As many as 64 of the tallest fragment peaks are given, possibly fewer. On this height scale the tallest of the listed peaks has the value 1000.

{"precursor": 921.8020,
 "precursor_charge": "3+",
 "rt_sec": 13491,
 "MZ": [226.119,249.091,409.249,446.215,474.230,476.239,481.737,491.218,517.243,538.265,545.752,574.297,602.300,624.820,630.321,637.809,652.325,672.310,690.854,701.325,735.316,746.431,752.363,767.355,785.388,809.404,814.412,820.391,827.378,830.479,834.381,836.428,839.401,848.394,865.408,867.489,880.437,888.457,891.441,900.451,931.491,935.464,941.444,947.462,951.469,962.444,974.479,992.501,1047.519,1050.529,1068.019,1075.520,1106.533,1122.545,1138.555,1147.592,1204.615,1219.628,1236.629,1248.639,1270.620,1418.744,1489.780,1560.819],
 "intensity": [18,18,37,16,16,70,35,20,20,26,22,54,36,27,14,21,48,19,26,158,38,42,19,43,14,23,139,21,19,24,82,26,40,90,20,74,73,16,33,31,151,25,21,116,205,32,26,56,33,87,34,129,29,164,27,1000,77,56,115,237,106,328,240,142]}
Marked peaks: 538.265 y4; 701.325 y5 +Y; 814.412 y6 +I; 951.469 y7 +H; 476.239 y7++; 1050.529 y8 +V; 1147.592 y9 +P; 574.297 y9++; 1248.639 y10 +T; 624.820 y10++; 1418.744 y12 +GL; 1489.780 y13 +A; 1560.819 y14 +A; 630.321 b5; 848.394 b6 +W(+31.99); 947.462 b7 +V; 1075.520 b8 +Q; 836.428 y15-NH3++; 900.451 y16-NH3++; 1047.519 a8; 226.119 int. PQ; 517.243 int. PQYQ; 834.381 int. PQYQW(+31.99)V
Peptide matches:
- IPQYQW(+31.99)VQQAAGLTPVHIYEFSR [strong, 90%]
Molecular formula: C128H187N33O36
Bonds covered: 14 of 22
From protein: glutamate--tRNA ligase (TGRH88_067150, A0A7J6K1C9)
Neutral mass: 2762.384 Da
Residues the ladder does not order: I1-Q5, G12-L13, E20-R23

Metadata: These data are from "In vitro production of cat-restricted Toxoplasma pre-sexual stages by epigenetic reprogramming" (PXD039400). Species in the dataset: Homo sapiens and Toxoplasma gondii RH. Recorded for this sample: strain: RH AP2XII-1 mAID / AP2XI-2 mAID; material: infected human foreskin fibroblast cells; genotype: AP2XII-1 and AP2XI-2 conditional double knockdown (auxin-inducible degron); treatment: indole-3-acetic acid (AP2 depletion); time: 48 h; medium: DMEM with 10% fetal bovine serum. The digestion used trypsin. For these measurements the instrument was Q Exactive HF.